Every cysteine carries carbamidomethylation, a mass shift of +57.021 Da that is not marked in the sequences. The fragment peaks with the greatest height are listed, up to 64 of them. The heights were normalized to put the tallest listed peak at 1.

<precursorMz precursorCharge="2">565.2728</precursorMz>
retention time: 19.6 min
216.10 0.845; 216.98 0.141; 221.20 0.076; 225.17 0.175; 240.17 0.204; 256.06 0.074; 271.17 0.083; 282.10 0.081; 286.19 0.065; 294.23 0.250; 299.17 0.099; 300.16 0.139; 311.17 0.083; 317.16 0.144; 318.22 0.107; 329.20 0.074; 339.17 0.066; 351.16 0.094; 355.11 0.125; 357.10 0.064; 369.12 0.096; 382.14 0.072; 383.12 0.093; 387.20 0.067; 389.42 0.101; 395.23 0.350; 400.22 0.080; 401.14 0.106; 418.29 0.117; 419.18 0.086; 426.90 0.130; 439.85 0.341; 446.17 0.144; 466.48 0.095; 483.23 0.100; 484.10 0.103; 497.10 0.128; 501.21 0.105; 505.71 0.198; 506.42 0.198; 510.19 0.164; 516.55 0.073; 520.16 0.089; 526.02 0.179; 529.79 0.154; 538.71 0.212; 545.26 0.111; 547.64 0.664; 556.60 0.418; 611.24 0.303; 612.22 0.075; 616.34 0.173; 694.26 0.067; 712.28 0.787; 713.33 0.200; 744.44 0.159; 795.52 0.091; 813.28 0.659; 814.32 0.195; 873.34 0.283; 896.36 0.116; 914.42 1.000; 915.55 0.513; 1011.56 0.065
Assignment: TNTTTTDTFK
Assignment confidence: 99%
Other candidates: none close
Calculated mass: 1128.5299 Da
Precursor error: +1.0 ppm
Explained intensity: 55%
Bonds covered: 7 of 9
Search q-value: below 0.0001
Taxon: Bacillus subtilis
Interpreted peaks:
* 216.10 = b(2)
* 294.23 = y(2)
* 299.17 = b(3)-H2O
* 300.16 = b(3)-NH3
* 317.16 = b(3)
* 357.10 = y(6)++
* 395.23 = y(3)
* 400.22 = b(4)-H2O
* 401.14 = b(4)-NH3
* 418.29 = b(4)
* 501.21 = b(5)-H2O
* 510.19 = y(4)
* 556.60 = precursor-H2O++
* 611.24 = y(5)
* 612.22 = y(5) isotope
* 694.26 = y(6)-H2O
* 712.28 = y(6)
* 713.33 = y(6) isotope
* 813.28 = y(7)
* 814.32 = y(7) isotope
* 896.36 = y(8)-H2O
* 914.42 = y(8)
* 915.55 = y(8) isotope
* 1011.56 = y(9)-NH3

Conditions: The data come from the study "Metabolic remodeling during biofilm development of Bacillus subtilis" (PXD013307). The sample was prepared from Bacillus subtilis subsp. subtilis NCIB 3610 = ATCC 6051 = DSM 10. The peptides come from proteins digested with trypsin. The fragmentation method was HCD. Expect fragment mass errors of up to 0.5 m/z.